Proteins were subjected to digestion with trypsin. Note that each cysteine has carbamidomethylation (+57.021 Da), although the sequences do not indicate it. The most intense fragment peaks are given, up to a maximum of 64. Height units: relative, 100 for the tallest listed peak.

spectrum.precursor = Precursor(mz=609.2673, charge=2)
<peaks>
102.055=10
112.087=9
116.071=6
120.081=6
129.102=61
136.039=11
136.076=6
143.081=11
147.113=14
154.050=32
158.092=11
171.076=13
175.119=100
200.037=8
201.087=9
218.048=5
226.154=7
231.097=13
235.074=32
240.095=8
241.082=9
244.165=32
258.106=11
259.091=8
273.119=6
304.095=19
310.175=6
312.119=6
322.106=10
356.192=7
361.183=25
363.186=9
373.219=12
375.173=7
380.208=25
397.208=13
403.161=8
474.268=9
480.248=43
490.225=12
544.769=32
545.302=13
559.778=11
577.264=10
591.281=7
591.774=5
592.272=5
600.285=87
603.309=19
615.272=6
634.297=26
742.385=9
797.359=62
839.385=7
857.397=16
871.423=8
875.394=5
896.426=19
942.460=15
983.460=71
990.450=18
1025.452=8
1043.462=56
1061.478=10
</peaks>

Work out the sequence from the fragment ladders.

The precursor has m/z 609.2673 and charge 2+, which gives a neutral mass of 1216.520 Da.

y ladder from the C-terminus, baseline water + proton = 19.018:
y1 175.119: +156.101 = R
y3 373.219: +198.100 = possibly P + T (order not shown)
y4 474.268: +101.049 = T
y5 634.297: +160.029 = C(+57.02)
y6 797.359: +163.062 = Y
y7 896.426: +99.067 = V
y8 983.460: +87.034 = S
Delta (MH+ - last y): 234.07 = possibly M(+15.99) + S (order not shown)

b ions: N-terminus first, starting mass one proton (1.007):
b2 235.074: +234.067 = possibly M(+15.99) + S (order not shown)
b3 322.106: +87.032 = S

So far the sequence reads (234.067 Da)SVYCT(198.100 Da)R, with masses in place of the unread parts.

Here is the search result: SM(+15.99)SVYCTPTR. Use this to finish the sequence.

234.067: SM(+15.99), 234.067 by calculation
198.100: PT, 198.100 by calculation
Calculated mass 1216.522 Da; observed 1216.520 Da.

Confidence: 0.99
Annotation:
m/z 112.087: immonium R-NH3
m/z 136.076: immonium Y
m/z 158.092: y1-NH3
m/z 171.076: b2-CH4SO
m/z 175.119: y1
m/z 235.074: b2
m/z 258.106: b3-CH4SO
m/z 304.095: b3-H2O
m/z 322.106: b3
m/z 356.192: y3-NH3
m/z 373.219: y3
m/z 403.161: b4-H2O
m/z 474.268: y4
m/z 577.264: p-CH4SO++
m/z 634.297: y5
m/z 797.359: y6
m/z 896.426: y7
m/z 983.460: y8